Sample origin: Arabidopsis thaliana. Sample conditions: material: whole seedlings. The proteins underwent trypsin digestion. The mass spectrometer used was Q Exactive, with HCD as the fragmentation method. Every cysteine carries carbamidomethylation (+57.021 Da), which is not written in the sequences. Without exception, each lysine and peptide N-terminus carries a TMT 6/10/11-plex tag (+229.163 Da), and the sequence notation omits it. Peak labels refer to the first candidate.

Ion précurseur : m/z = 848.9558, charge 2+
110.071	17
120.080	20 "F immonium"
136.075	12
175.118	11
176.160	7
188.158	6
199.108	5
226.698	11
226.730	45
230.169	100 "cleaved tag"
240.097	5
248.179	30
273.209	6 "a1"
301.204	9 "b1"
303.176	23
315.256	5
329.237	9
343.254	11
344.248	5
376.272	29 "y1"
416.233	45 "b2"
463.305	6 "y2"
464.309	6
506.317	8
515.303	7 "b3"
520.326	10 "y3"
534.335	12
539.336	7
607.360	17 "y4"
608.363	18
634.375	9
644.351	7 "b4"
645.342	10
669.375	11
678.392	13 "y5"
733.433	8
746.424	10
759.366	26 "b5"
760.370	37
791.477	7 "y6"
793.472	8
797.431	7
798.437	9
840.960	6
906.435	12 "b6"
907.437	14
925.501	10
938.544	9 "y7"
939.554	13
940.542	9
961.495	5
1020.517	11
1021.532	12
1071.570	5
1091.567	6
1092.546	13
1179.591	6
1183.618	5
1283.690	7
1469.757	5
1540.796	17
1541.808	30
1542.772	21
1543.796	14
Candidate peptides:
* ADVEDFLASGSK (0.99)
Mods: only the fixed ones | Chemical formula: C69[13C]8H123N15[15N]2O25 | Calculated mass: 1695.9085 Da | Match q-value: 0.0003